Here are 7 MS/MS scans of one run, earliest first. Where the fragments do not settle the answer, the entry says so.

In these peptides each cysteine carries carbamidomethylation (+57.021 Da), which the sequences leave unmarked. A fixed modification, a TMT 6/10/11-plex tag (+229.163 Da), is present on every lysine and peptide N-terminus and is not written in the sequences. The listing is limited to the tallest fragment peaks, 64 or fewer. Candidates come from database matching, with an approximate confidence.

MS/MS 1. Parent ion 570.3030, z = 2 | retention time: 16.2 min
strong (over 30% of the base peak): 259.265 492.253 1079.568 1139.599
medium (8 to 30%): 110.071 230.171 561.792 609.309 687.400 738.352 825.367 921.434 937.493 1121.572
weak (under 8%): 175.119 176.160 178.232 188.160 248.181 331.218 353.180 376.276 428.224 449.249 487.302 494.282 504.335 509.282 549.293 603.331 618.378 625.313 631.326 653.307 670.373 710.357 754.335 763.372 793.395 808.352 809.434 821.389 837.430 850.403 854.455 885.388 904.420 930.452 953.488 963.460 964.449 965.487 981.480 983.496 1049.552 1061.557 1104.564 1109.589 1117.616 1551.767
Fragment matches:
m/z 175.12: y1 +R
m/z 487.30: y4 +LAQ
m/z 653.31: b5
m/z 837.43: b7 +LA
m/z 965.49: b8 +Q
m/z 625.31: a5
m/z 809.43: a7
m/z 937.49: a8
m/z 561.79: prec-NH3^2
m/z 1139.60: prec
m/z 230.17: intact tag
Call: SGGAELAQR with a sodium ion in place of a proton (+21.982 Da); the site is not settled
Posterior probability: 30%

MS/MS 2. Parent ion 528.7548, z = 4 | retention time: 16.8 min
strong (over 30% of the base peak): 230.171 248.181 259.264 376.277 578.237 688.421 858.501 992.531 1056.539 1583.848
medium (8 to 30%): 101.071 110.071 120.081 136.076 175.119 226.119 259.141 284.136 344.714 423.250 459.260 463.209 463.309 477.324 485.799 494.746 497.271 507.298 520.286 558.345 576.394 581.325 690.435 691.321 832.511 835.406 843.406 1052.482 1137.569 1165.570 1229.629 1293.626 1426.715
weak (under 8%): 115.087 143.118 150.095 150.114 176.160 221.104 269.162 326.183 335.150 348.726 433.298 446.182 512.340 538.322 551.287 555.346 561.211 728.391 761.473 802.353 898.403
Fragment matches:
m/z 175.12: y1 +R
m/z 335.15: y2 +C
m/z 463.21: y3 +Q
m/z 578.24: y4 +N[+0.9840]
m/z 691.32: y5 +L
m/z 1052.48: b7
m/z 1165.57: b8 +L
m/z 1293.63: b9 +Q
m/z 446.18: y3-NH3
m/z 561.21: y4-NH3
m/z 802.35: y6-NH3
m/z 1229.63: b9-CH4SO
m/z 1137.57: a8
m/z 101.07: immonium Q
m/z 110.07: immonium H
m/z 230.17: intact tag
Call: M[+15.9949]HN[+0.9840]TQHGLQQLN[+0.9840]QCR
Posterior probability: 70%
Also possible: M[+15.9949]HNTQ[+0.9840]HGLQQLN[+0.9840]QCR, probability 15%
Source protein: Uncharacterized protein YxeD (yxeD, P54943)

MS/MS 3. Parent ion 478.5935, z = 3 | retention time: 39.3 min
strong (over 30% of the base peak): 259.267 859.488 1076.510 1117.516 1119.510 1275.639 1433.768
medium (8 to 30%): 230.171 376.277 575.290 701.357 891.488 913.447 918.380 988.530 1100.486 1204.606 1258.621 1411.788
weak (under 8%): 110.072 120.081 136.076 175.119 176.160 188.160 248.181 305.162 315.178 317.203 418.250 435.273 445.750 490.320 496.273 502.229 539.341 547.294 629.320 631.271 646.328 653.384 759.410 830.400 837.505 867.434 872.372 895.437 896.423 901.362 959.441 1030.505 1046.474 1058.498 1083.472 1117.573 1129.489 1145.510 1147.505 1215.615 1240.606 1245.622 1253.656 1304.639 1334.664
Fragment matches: no ion series assigned
Call: no confident match

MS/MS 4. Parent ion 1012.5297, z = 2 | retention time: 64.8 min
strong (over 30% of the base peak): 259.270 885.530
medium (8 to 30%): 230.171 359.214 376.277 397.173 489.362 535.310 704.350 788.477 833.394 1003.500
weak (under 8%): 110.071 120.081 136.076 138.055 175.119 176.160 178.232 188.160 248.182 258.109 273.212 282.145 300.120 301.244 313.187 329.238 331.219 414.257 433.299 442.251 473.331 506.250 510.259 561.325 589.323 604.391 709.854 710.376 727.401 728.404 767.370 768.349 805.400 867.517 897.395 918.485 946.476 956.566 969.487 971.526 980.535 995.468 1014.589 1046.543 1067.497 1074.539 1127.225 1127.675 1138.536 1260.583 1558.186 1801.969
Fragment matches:
m/z 376.28: y1 +K
m/z 489.36: y2 +I
m/z 604.39: y3 +D
m/z 788.48: y5 +PS
m/z 885.53: y6 +P
m/z 956.57: y7 +A
m/z 359.21: b1 +E
m/z 506.25: b2 +M[+15.9949]
m/z 768.35: b4 +FD
m/z 897.40: b5 +E
m/z 1067.50: b7 +LG
m/z 1138.54: b8 +A
m/z 867.52: y6-H2O
m/z 442.25: b2-CH4SO
m/z 589.32: b3-CH4SO
m/z 704.35: b4-CH4SO
m/z 833.39: b5-CH4SO
m/z 946.48: b6-CH4SO
m/z 1003.50: b7-CH4SO
m/z 1074.54: b8-CH4SO
m/z 331.22: a1
m/z 282.15: int(PPS)
m/z 300.12: int(PSD)
m/z 397.17: int(PPSD)
m/z 510.26: int(PPSDI)
m/z 120.08: immonium F
m/z 230.17: intact tag
Call: EM[+15.9949]FDELGAPPSDIK picked at isotope +1
Posterior probability: 99%
Formula: C84[13C]8H145N17[15N]2O29S; Matched intensity: 53%; Source protein: 2-oxoglutarate dehydrogenase E1 component (odhA, P23129); Stretches of unproven order: F3-D4, L6-G7, P10-S11

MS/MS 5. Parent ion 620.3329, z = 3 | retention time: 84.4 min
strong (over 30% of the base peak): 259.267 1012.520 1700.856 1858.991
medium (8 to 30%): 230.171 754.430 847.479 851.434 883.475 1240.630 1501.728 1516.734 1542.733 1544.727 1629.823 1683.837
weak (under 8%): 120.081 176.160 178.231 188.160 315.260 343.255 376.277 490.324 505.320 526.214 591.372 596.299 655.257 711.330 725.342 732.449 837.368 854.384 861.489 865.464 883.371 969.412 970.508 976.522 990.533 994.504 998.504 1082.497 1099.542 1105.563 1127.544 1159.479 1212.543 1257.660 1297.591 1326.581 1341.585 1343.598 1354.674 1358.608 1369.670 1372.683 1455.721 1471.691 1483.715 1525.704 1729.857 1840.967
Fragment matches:
m/z 376.28: y1 +K
m/z 505.32: y2 +E
m/z 732.45: y4 +LN
m/z 861.49: y5 +E
m/z 990.53: y6 +E
m/z 1105.56: y7 +D
m/z 1369.67: y9 +E[+21.9819]I
m/z 1516.73: y10 +F
m/z 343.26: b1 +L
m/z 490.32: b2 +F
m/z 754.43: b4 +E[+21.9819]I
m/z 998.50: b6 +DE
m/z 1127.54: b7 +E
m/z 1240.63: b8 +L
m/z 1354.67: b9 +N
m/z 1483.72: b10 +E
m/z 315.26: a1
m/z 970.51: a6
m/z 1455.72: a10
m/z 1858.99: prec
m/z 120.08: immonium F
m/z 230.17: intact tag
Call: LFEIDEELNEK with a sodium ion in place of a proton (+21.982 Da); the site is not settled
Posterior probability: 90%
Source protein: Polyribonucleotide nucleotidyltransferase (pnp, P50849)

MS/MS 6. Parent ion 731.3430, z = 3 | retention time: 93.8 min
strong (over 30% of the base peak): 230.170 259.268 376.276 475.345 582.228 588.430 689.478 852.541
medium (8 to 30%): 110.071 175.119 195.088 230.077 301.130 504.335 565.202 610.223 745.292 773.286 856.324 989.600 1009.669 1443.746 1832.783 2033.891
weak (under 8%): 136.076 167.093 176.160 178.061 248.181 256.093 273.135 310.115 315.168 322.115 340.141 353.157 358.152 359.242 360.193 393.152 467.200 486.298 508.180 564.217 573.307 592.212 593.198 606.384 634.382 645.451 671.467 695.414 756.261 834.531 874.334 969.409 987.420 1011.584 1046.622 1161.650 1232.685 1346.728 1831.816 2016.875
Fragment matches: no ion series assigned
Call: unknown

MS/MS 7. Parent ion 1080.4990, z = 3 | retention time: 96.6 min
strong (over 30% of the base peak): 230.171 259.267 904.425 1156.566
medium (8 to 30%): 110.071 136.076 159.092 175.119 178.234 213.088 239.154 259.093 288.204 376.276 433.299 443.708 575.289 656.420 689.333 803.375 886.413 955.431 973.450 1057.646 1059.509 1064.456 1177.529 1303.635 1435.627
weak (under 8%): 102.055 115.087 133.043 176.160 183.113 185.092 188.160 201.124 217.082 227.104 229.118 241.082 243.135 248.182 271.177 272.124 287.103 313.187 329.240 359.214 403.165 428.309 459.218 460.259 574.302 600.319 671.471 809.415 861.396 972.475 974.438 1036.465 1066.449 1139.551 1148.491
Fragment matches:
m/z 175.12: y1 +R
m/z 288.20: y2 +I
m/z 809.42: y6
m/z 972.48: y7 +Y
m/z 1059.51: y8 +S
m/z 1156.57: y9 +P
m/z 1303.64: y10 +F
m/z 359.21: b1 +E
m/z 460.26: b2 +T
m/z 575.29: b3 +N[+0.9840]
m/z 689.33: b4 +N
m/z 803.38: b5 +N
m/z 904.43: b6 +T
m/z 1064.46: b7 +C
m/z 1177.53: b8 +I
m/z 1435.63: b10 +EE
m/z 271.18: y2-NH3
m/z 1139.55: y9-NH3
m/z 886.41: b6-H2O
m/z 1036.47: a7
m/z 185.09: int(PS)
m/z 201.12: int(EV-CO)
m/z 217.08: int(TN[+0.9840])
m/z 229.12: int(EV)
m/z 241.08: int(EE-H2O)
m/z 243.14: int(IE)
m/z 259.09: int(EE)
m/z 403.17: int(CIE)
m/z 102.06: immonium E
m/z 133.04: immonium C(cam)
m/z 136.08: immonium Y
m/z 159.09: immonium W
m/z 230.17: intact tag
Call: ETN[+0.9840]NNTCIEEVWSEFPSYTQYEIR
Posterior probability: 75%
Also possible: ETNN[+0.9840]NTCIEEVWSEFPSYTQYEIR, probability 20%
Source protein: Uncharacterized ABC transporter ATP-binding protein YfmM (yfmM, O34512)

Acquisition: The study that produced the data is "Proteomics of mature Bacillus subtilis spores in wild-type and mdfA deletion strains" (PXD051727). The sample material stems from Bacillus subtilis PY79. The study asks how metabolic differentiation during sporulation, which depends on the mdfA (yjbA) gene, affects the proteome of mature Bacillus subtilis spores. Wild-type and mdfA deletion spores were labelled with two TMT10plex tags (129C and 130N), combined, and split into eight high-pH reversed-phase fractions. Sample conditions: strain: PY79; material: mature spores; extract: high pH reversed-phase peptide fraction; fraction: 2. Digest: trypsin. The instrument used was Orbitrap Fusion.